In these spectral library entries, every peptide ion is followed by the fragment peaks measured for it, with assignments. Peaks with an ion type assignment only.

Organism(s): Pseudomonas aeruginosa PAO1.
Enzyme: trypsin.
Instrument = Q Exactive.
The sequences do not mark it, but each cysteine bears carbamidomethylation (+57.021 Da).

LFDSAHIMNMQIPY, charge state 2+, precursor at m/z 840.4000
120.080 = 7 = immonium F
136.075 = 9 = immonium Y
233.164 = 5 = a2
261.159 = 2 = b2
279.133 = 100 = y2
392.216 = 2 = y3
643.318 = 2 = a6
671.309 = 12 = b6
748.325 = 2 = y6-NH3
756.400 = 2 = a7
784.400 = 19 = b7
915.438 = 7 = b8
1029.478 = 13 = b9
1160.517 = 13 = b10
1260.586 = 2 = a11
1271.563 = 2 = b11-NH3
1288.581 = 31 = b11
1373.666 = 3 = a12
1401.668 = 19 = b12
Confidence: confident, 99%